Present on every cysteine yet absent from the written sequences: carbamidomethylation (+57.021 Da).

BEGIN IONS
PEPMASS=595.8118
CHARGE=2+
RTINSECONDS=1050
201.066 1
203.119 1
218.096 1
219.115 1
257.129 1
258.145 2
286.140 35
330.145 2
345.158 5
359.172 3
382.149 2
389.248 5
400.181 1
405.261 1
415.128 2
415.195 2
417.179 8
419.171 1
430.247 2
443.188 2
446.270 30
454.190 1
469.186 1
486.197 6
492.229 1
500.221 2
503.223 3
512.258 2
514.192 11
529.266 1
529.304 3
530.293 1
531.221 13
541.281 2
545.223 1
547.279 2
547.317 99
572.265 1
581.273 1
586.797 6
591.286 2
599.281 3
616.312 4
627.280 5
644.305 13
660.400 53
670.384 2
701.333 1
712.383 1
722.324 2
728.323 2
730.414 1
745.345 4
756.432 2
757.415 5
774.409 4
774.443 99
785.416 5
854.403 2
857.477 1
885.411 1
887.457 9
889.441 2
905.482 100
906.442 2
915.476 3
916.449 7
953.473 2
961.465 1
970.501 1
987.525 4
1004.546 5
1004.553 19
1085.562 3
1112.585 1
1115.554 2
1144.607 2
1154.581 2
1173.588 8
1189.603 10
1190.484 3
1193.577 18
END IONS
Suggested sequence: DAVMNITGTLR
Confidence in the match: almost certain, 99%
Modifications: none | Molecular formula: C49H87N15O17S | Mass error: -2.9 ppm | Matched intensity: 77% | Source protein: Outer membrane autotransporter barrel domain protein (Amuc_1283, B2URM3) | Measured neutral mass: 1189.609 Da | Order taken from the database: D1-A2, T9-R11
Ion assignments: [(258.145, "a3"), (286.140, "b3"), (345.158, "int(VMN)"), (359.172, "int(MNI)"), (389.248, "y3"), (417.179, "b4"), (446.270, "y4"), (503.223, "a5"), (514.192, "b5-NH3"), (529.304, "y5-H2O"), (530.293, "y5-NH3"), (531.221, "b5"), (547.317, "y5"), (616.312, "a6"), (627.280, "b6-NH3"), (644.305, "b6"), (660.400, "y6"), (728.323, "b7-NH3"), (745.345, "b7"), (756.432, "y7-H2O"), (757.415, "y7-NH3"), (774.443, "y7"), (885.411, "b9-H2O"), (905.482, "y8"), (987.525, "y9-NH3"), (1004.553, "y9")]

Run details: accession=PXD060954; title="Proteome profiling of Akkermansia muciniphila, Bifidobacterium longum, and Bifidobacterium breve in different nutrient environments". Sample organism: Akkermansia muciniphila ATCC BAA-835. The sample: strain: ATCC BAA-835; treatment: monoculture; medium: BHI base medium; material: cell pellet; time: 24 h. Peptides were generated by digestion with trypsin. Acquired on timsTOF Pro.